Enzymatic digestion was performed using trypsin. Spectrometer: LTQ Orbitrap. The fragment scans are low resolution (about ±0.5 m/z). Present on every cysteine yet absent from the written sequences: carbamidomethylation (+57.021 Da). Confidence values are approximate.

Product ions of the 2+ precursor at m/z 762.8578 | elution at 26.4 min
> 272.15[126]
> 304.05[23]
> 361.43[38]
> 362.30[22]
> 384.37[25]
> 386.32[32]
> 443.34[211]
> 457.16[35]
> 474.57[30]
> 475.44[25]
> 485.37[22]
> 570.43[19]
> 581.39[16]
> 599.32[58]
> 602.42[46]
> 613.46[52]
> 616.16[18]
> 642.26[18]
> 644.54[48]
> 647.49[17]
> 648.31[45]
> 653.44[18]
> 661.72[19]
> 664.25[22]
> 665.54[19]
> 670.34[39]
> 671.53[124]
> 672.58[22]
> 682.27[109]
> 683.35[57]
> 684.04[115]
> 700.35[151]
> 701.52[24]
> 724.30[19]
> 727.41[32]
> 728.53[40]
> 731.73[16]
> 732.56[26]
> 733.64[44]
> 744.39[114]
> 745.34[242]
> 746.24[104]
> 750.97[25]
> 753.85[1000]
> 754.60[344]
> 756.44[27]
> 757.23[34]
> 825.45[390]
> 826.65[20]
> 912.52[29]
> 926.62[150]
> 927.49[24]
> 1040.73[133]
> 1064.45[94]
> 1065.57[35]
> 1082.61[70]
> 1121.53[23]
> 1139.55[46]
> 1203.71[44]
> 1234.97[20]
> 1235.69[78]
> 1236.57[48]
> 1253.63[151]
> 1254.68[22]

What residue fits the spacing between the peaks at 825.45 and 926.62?
Gap 101.17: threonine (T), residue mass 101.05.

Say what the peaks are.
* 272.15 = y2
* 386.32 = y3
* 443.34 = y4
* 485.37 = b4
* 581.39 = b5-H2O
* 599.32 = b5
* 602.42 = y11²⁺
* 613.46 = y6
* 682.27 = b6-H2O
* 684.04 = y12²⁺
* 700.35 = b6
* 701.52 = b6 isotope
* 727.41 = y13²⁺
* 728.53 = y7
* 753.85 = precursor-H2O²⁺
* 825.45 = y8
* 912.52 = b8
* 926.62 = y9
* 927.49 = y9 isotope
* 1040.73 = y10
* 1064.45 = b10-H2O
* 1082.61 = b10
* 1121.53 = b11-H2O
* 1139.55 = b11
* 1203.71 = y11
* 1235.69 = b12-H2O
* 1253.63 = b12
* 1254.68 = b12 isotope

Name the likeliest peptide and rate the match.
ASYYNTPDGLGNPR (firm, 99%)

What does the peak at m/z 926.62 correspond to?
The annotation at m/z 926.62 is y9, which stands for the last 9 residues (TPDGLGNPR), charge 1+.